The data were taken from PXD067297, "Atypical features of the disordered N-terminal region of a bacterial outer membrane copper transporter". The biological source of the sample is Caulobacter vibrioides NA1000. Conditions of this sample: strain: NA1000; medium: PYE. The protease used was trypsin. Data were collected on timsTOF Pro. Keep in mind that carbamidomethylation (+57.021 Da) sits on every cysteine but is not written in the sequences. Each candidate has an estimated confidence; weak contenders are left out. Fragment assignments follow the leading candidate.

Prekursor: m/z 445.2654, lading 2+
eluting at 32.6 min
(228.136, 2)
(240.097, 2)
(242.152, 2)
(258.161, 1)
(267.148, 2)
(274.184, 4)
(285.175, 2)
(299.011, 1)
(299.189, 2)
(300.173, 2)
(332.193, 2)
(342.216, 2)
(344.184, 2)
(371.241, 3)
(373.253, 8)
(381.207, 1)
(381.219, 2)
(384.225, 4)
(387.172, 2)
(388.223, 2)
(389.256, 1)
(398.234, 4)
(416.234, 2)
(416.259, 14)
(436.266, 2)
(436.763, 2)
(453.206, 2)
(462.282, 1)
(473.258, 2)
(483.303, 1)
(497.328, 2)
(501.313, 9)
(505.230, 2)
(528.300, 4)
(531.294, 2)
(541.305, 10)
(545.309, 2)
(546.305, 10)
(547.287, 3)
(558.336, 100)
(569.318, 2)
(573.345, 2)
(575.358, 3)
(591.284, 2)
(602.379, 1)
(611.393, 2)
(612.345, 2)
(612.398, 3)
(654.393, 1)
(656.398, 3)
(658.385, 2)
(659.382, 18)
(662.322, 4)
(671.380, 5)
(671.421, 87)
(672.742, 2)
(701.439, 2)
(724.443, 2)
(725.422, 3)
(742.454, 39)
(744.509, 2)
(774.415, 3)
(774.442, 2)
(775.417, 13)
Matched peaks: 274.184 is y2 +VR, 373.253 is y3 +V, 501.313 is y4 +Q, 558.336 is y5 +G, 671.421 is y6 +I, 742.454 is y7 +A, 332.193 is b3 +FAI, 483.303 is y4-H2O, 541.305 is y5-NH3, 654.393 is y6-NH3, 725.422 is y7-NH3, 436.266 is precursor-H2O++, 384.225 is int(GQVV)
Peptide call: FAIGQVVR
ID confidence: near certain
Runners-up: none
PTMs: none
Molecular formula: C41H68N12O10
Theoretical neutral mass: 888.5181 Da
Precursor mass error: -2.1 ppm
Matched intensity: 63%
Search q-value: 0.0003
Organism: Caulobacter vibrioides
Residues whose order the peaks leave open: V7-R8